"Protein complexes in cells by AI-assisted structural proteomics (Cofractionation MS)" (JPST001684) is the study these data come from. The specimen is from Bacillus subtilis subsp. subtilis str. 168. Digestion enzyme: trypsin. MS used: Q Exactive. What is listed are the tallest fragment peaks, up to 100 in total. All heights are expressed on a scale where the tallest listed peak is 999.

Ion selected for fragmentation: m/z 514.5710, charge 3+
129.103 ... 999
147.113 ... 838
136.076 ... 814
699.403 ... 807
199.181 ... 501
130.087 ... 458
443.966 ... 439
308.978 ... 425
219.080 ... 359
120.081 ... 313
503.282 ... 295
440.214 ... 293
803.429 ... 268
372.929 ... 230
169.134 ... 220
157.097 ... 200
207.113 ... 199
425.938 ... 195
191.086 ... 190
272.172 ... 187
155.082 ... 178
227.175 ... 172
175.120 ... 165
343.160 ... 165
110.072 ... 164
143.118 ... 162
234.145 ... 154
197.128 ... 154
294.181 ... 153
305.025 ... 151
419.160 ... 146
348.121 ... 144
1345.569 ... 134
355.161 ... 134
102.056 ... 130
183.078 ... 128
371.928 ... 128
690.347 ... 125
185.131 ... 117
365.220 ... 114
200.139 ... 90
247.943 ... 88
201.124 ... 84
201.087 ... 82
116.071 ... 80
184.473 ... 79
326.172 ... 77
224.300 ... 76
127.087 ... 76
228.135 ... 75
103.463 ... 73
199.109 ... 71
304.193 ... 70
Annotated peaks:
147.113: y1
503.282: y4
699.403: y6
219.080: b2
348.121: b3
419.160: b4
129.103: y1-18
130.087: y1-17
155.082: b2-64
355.161: b4-64
191.086: a2
326.172: int PVE
343.160: int VEN
440.214: int PVEN
102.056: immonium E
136.076: immonium Y
Candidate: M[Oxidation]AEAYNM[Oxidation]PVENIK
ID confidence: very strong, 99%
Next best: none
Modifications: oxidation on M1 and oxidation on M7
Matched intensity: 50%
Species: Bacillus subtilis
Neutral mass: 1540.691 Da
Order not shown by the fragments: M1-A2, Y5-M7, P8-V9, E10-I12